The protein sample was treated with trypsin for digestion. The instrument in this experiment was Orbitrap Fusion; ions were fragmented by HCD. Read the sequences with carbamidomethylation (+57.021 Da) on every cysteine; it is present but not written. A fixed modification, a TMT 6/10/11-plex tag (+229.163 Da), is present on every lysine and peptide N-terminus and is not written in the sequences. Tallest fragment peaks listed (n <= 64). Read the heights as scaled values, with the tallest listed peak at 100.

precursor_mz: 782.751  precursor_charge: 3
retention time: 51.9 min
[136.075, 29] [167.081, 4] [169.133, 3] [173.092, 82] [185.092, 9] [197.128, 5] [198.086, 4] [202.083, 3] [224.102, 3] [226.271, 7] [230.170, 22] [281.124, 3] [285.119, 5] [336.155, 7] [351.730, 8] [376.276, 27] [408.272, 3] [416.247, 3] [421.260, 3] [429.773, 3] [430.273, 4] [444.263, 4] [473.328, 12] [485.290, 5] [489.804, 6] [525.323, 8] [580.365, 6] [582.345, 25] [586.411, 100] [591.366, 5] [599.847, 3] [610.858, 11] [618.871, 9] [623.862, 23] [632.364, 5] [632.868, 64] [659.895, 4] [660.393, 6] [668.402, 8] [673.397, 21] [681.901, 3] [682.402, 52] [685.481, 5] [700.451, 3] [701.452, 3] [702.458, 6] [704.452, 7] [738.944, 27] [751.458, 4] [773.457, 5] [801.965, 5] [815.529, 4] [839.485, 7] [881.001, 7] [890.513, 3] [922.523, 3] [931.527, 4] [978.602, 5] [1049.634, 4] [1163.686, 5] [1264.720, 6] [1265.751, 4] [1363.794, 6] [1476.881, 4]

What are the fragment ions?
173.092 y2 | 336.155 y3 | 702.458 b2 | 351.730 b2++ | 408.272 b3++ | 978.602 b4 | 489.804 b4++ | 1049.634 b5 | 525.323 b5++ | 1163.686 b6 | 582.345 b6++ | 1264.720 b7 | 632.868 b7++ | 1363.794 b8 | 682.402 b8++ | 1476.881 b9 | 738.944 b9++ | 839.485 b12++ | 623.862 b7-H2O++ | 673.397 b8-H2O++ | 773.457 b10-H2O++ | 801.965 b11-H2O++ | 881.001 b13-H2O++ | 931.527 b14-H2O++ | 202.083 internal SGG | 136.075 imm. Y | 230.170 whole tag

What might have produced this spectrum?
1. KDLYANTVLSGGTTMYPG (confidence 0.99)

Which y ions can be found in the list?
y2 and y3.

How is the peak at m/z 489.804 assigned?
Peak at m/z 489.804, assigned b4++: the first 4 residues (KDLY), charge 2+.